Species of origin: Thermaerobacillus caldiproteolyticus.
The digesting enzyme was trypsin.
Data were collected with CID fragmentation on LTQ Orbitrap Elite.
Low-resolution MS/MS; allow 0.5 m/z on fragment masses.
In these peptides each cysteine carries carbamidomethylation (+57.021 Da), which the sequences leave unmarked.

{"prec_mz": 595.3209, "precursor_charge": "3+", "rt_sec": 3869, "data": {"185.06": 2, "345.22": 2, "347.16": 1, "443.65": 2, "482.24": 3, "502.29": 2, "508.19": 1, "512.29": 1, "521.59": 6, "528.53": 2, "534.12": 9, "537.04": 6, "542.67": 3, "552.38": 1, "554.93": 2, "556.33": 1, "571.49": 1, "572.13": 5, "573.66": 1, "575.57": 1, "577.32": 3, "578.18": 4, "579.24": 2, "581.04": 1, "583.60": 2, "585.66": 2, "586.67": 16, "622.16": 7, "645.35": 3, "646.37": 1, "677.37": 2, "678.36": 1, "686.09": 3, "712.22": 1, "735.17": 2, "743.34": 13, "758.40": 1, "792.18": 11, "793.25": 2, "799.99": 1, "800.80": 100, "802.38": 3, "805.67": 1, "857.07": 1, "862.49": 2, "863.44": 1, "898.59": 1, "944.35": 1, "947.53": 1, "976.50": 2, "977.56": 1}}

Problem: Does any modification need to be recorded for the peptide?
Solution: No.

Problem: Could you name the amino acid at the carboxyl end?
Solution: Arginine [R].

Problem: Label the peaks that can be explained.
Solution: [(482.24, "y4+"), (534.12, "y14+++"), (537.04, "y9++"), (577.32, "y10-H2O++"), (586.67, "y10++"), (622.16, "y11++"), (645.35, "y5+"), (646.37, "y5+ isotope"), (686.09, "y12++"), (743.34, "y13++"), (792.18, "y14-NH3++"), (800.80, "y14++")]

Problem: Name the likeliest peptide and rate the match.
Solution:
1. AIDNQAVADKLYHGLR (prob. 0.99)

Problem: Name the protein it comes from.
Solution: Peptide/nickel transport system substrate-binding protein (HNR31_003217, A0A7W0C114), residues 359 to 374.